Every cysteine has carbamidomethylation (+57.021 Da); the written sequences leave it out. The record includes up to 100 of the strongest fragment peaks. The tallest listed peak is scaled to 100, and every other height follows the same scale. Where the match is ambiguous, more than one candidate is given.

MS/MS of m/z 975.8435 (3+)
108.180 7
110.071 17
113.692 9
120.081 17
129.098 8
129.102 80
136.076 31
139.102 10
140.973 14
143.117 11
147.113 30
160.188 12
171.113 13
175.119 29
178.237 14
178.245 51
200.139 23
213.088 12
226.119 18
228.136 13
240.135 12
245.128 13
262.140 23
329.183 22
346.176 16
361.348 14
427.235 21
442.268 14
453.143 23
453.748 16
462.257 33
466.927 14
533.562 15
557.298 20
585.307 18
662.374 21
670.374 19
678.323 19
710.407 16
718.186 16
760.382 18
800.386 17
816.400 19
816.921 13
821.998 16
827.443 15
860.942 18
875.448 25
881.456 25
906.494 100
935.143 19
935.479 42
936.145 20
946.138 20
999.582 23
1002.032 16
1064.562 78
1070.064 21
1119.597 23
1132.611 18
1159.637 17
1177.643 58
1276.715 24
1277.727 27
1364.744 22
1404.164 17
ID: AKELDLPHQVTDNTSVLGTPFTVTVDK
Chance of being right: 0.99
Mods: none
Molecular formula: C129H209N33O44
Theoretical neutral mass: 2924.5131 Da
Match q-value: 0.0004
Source protein: Riboflavin biosynthesis protein RibBA (ribBA, A0A2A6EET6)
Species: Prevotella intermedia
Order not fixed by the main ion series: A1-K2, P7-S15, G18-T19, P20-F21, T22-V23, T24-V25
Labelled peaks:
110.071: immonium H
120.081: immonium F
129.102: y1-H2O
147.113: y1
200.139: b2
262.140: y2
329.183: b3
346.176: internal TPF
442.268: b4
453.748: y8++
462.257: y4
557.298: b5
662.374: y6
670.374: b6
678.323: internal PHQVTD
816.400: b15-H2O++
906.494: y8
1064.562: y10
1159.637: y11-H2O
1177.643: y11
1276.715: y12
1277.727: y12 isotope

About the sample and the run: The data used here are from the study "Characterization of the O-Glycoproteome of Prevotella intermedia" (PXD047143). Sample species: Prevotella intermedia ATCC 25611 = DSM 20706. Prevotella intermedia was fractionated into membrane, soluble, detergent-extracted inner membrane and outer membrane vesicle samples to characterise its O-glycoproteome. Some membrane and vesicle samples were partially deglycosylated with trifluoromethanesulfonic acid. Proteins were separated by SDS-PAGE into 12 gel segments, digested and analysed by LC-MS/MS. Experimental condition: strain: ATCC 25611. Digestion of the proteins employed trypsin. Tandem mass spectra were obtained on Orbitrap Fusion Lumos by means of HCD fragmentation.